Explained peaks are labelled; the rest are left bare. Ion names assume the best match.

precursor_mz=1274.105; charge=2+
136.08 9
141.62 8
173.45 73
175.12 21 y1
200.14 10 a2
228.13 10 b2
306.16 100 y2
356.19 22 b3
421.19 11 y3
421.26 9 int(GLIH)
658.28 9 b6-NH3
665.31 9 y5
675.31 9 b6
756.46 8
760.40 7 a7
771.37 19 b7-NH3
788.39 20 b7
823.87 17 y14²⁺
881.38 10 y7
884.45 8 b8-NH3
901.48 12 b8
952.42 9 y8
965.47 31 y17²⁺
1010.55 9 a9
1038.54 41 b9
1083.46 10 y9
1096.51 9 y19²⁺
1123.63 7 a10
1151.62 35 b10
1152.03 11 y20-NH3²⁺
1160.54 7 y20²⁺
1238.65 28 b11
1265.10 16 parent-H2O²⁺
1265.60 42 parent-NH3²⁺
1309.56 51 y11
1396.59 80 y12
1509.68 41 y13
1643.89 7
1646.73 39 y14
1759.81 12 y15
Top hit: NLQFDGLIHLSPEMASEMIDMR, probability 0.99
PTMs: none
Calculated monoisotopic mass: 2546.1968 Da
Backbone bonds with an ion: 16 of 21
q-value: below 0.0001
Protein match: Outer membrane protein assembly factor BamA (SMUL_0310, A0AA86E1C2)

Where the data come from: The study's record names Sulfurospirillum multivorans and Sulfurospirillum cavolei NBRC 109482. Conditions of this sample: material: cells; extract: crude extract, short SDS gel cleanup. Cleavage enzyme: trypsin. Recorded with HCD fragmentation (instrument: Orbitrap Fusion).